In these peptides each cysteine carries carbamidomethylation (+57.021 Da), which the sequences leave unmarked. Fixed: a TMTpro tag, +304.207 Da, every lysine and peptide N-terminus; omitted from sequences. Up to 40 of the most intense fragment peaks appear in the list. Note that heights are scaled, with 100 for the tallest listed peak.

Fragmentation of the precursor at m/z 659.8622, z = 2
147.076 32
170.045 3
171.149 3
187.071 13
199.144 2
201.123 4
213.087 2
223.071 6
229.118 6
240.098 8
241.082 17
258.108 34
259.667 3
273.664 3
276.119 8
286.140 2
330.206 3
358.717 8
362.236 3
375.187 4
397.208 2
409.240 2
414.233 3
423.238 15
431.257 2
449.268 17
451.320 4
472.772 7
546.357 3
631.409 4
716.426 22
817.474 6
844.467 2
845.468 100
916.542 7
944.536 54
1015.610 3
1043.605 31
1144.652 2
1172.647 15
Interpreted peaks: y1 +Q = 147.076, y2 +E = 276.119, y3 +V = 375.187, b1 +G = 362.236, b2 +S = 449.268, b5 +PLG = 716.426, b6 +E = 845.468, b7 +V = 944.536, b8 +V = 1043.605, b9 +E = 1172.647, y2-H2O = 258.108, b2-H2O = 431.257, a6 = 817.474, a7 = 916.542, a8 = 1015.610, a9 = 1144.652, internal VV-CO = 171.149, internal GE = 187.071, internal VV = 199.144, internal EV-CO = 201.123, internal EV = 229.118, internal GEV = 286.140, internal PLGE = 397.208
Candidates, best first:
1. GSPLGEVVEQ (confidence 0.99)
Backbone bonds with an ion: 7 of 9
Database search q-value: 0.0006
Observed mass: 1317.710 Da
Cleavage: one end was not made by the enzyme
Residues the ladder does not order: P3-G5

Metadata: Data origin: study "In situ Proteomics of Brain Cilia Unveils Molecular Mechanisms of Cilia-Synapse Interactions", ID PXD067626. Organism of origin: Mus musculus. Recorded for this sample: extract: streptavidin-enriched biotinylated proteins; fraction: fraction 1. Enzyme: trypsin. The experiment used HCD for fragmentation.